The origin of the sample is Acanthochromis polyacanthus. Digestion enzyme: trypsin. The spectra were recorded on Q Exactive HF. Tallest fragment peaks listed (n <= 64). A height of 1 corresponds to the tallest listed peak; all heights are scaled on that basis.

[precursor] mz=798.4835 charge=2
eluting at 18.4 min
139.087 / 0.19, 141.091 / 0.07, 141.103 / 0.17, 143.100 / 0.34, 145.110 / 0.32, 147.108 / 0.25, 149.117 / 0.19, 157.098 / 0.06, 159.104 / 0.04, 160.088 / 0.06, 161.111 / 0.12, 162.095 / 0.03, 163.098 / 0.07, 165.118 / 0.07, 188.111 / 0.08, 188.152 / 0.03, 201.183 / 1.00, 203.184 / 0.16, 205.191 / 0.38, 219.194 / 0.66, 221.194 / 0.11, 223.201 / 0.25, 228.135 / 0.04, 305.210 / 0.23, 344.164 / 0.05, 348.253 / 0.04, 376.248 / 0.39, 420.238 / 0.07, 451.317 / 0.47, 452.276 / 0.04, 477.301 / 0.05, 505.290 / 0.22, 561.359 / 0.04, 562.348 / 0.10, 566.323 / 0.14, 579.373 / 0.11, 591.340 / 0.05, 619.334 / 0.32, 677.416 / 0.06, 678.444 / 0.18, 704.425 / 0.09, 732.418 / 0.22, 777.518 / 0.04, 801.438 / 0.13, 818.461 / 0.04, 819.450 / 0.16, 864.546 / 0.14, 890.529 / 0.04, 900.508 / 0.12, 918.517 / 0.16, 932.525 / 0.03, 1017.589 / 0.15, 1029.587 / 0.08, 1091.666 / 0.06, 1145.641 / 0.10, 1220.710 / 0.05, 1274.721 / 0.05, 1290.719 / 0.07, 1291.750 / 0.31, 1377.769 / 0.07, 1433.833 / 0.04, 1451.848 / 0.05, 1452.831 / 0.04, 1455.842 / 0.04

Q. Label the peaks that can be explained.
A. y_1+ +K[iTRAQ8plex] at 451.317, y_2+ +Q at 579.373, y_3+ +V at 678.444, y_4+ +V at 777.518, y_5+ +S at 864.546, y_7+ +NI at 1091.666, y_8+ +E at 1220.710, b_1+ +[iTRAQ8plex]-A at 376.248, b_2+ +E at 505.290, b_3+ +N at 619.334, b_4+ +I at 732.418, b_5+ +S at 819.450, b_6+ +V at 918.517, b_7+ +V at 1017.589, b_8+ +Q at 1145.641, y_2-NH3+ at 562.348, b_5-H2O+ at 801.438, b_6-H2O+ at 900.508, a_1+ at 348.253, a_2+ at 477.301, a_3+ at 591.340, a_4+ at 704.425, cleaved tag at 305.210

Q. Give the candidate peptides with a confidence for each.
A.
* [iTRAQ8plex]-AENISVVQK[iTRAQ8plex] | almost certain, 99%

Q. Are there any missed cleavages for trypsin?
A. It has none.

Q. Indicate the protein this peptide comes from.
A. Coronin (A0A3Q1F4F1), residues 419 to 427.

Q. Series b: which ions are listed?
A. b1, b2, b3, b4, b5, b6, b7 and b8.

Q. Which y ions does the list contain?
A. y1, y2, y3, y4, y5, y7 and y8.